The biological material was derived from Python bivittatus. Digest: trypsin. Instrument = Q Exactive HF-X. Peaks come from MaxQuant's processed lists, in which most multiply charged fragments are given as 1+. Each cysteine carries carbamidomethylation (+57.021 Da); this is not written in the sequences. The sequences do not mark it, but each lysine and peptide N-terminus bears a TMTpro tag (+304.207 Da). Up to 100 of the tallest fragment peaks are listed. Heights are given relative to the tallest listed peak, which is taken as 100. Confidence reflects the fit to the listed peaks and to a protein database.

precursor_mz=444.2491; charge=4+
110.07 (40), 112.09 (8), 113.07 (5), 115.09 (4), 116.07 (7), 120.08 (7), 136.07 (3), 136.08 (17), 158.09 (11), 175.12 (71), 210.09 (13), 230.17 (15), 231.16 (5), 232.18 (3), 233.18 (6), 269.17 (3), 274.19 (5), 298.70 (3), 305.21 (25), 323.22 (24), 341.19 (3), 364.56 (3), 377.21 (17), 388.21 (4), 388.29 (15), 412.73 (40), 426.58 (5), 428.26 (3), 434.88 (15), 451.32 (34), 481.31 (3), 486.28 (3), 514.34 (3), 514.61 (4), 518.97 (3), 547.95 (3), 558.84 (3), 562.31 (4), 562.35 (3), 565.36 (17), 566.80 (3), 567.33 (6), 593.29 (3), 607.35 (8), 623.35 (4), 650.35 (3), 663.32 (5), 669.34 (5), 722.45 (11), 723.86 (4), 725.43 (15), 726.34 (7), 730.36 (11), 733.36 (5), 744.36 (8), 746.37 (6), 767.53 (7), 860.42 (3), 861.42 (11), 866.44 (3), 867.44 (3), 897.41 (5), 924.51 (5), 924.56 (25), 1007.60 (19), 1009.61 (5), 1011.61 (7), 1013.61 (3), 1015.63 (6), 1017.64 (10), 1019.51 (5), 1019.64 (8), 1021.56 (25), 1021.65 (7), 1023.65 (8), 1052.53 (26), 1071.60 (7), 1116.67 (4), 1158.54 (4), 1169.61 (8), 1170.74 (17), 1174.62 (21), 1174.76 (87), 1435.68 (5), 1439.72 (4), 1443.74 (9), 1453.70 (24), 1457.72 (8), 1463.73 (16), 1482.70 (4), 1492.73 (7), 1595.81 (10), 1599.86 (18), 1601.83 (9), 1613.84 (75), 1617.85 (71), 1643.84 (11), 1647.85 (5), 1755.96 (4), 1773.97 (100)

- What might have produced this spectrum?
  1. RYEPSDKDR (0.95)

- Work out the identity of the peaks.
  112.09  imm R-NH3
136.08  imm Y
158.09  y_1-NH3
175.12  y_1
231.16  b_1 2+
305.21  cleaved tag
341.19  y_6 3+
377.21  b_3 2+
566.80  y_7-H2O 2+
607.35  b_2-NH3
722.45  y_3
725.43  a_3
924.51  y_5
1021.56  y_6
1052.53  b_6
1599.86  b_8
1773.97  p

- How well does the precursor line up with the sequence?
  Calculated m/z 444.2489 implies an error of +0.4 ppm.

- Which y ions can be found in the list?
  y1, y3, y5 and y6.

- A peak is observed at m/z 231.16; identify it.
  The m/z 231.16 peak is b_1 2+, meaning the first residue (R), charge 2+.